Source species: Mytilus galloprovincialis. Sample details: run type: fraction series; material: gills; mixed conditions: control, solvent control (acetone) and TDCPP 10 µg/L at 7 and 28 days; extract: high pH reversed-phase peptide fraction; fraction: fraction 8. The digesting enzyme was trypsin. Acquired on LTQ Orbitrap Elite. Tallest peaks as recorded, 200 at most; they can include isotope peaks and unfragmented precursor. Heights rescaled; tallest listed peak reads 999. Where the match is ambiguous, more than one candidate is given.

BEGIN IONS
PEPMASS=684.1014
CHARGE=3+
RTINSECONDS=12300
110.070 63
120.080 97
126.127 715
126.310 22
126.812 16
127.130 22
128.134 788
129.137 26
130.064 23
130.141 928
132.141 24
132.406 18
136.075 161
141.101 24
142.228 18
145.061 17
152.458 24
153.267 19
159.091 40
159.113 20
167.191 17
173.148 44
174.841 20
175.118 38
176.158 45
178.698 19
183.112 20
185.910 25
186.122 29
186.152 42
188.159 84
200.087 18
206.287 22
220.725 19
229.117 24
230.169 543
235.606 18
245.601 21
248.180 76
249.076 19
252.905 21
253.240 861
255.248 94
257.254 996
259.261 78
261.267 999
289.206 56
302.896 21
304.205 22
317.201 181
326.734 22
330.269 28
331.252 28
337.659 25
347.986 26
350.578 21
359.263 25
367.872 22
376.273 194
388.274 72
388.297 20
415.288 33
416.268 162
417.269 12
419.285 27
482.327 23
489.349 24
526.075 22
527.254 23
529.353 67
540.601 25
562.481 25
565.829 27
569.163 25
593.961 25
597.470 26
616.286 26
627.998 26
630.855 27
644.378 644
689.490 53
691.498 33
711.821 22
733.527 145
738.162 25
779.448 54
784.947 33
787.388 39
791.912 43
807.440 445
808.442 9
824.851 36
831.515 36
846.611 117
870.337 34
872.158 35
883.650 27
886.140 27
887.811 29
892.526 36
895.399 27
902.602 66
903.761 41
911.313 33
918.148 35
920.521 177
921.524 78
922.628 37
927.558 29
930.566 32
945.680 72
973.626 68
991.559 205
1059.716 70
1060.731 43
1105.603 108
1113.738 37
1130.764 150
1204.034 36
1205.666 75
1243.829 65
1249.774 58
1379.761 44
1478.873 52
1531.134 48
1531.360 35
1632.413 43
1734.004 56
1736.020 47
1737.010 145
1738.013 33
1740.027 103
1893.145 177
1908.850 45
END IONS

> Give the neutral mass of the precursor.
2049.282 Da; that is (m/z − 1.00728) times 3.

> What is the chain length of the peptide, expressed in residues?
12 residues long.

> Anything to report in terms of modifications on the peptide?
Yes, namely a TMT 6/10/11-plex tag on the N-terminus, a TMT 6/10/11-plex tag on K11 and a TMT 6/10/11-plex tag on K12.

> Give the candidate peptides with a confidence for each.
1. [TMT6plex]-SVLDYLANVLK[TMT6plex]K[TMT6plex] (confident)

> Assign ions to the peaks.
reporter ion = 130.141 | reporter ion = 128.134 | reporter ion = 126.127 | b4 = 644.378 | cleaved tag = 230.169 | b5 = 807.440 | b7 = 991.559 | y1 = 376.273 | b1 = 317.201 | b6 = 920.521 | b2 = 416.268 | imm Y = 136.075 | y6 = 1130.764 | y2 = 733.527 | y3 = 846.611 | b8 = 1105.603 | b6 13C = 921.524 | a2 = 388.274 | y4 = 945.680 | y5 = 1059.716 | b3 = 529.353 | a1 = 289.206 | a5 = 779.448 | y6-17 = 1113.738 | a6 = 892.526 | reporter ion = 129.137 | reporter ion = 127.130 | b2 13C = 417.269 | b5 13C = 808.442